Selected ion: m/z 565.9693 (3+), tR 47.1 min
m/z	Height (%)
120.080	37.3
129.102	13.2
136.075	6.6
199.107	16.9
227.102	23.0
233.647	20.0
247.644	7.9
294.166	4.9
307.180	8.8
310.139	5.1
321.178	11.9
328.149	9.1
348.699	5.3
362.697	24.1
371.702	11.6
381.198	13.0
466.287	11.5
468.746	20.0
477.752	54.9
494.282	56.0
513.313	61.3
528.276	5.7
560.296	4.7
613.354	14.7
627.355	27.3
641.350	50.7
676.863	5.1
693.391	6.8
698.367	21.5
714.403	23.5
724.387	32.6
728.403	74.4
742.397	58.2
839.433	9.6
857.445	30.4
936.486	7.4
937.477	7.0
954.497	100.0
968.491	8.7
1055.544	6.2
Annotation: 513.313 y_5, 627.355 y_6, 728.403 y_7, 857.445 y_8, 954.497 y_9, 477.752 y_9++, 1055.544 y_10, 528.276 y_10++, 294.166 b_2, 381.198 b_3, 494.282 b_4, 247.644 b_4++, 641.350 b_5, 321.178 b_5++, 742.397 b_6, 371.702 b_6++, 968.491 b_8, 839.433 y_8-H2O, 936.486 y_9-H2O, 937.477 y_9-NH3, 468.746 y_9-H2O++, 724.387 b_6-H2O, 362.697 b_6-H2O++, 466.287 a_4, 613.354 a_5, 714.403 a_6, 560.296 parent-NH3+++, 199.107 int TP, 227.102 int PE, 310.139 int TPE-H2O, 328.149 int TPE, 120.080 immonium F
Ranked matches:
#1 RHSIFTPETNPRAGL (0.99)
Theoretical neutral mass: 1694.8853 Da | Mass error: +0.5 ppm | Bond coverage: 9 of 14 | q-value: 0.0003 | Source protein: Plasminogen (PLG, P00747) | Species: Homo sapiens | Measured neutral mass: 1694.886 Da

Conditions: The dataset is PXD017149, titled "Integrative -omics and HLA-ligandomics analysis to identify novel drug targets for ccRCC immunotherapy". Origin (species): Homo sapiens. The sample: material: tumor tissue; clinical group: clear cell renal cell carcinoma; extract: HLA class II peptides (Tü39 and L243 immunoprecipitation). The experiment did not involve protease digestion of the sample. Instrument = LTQ Orbitrap; fragmentation = HCD.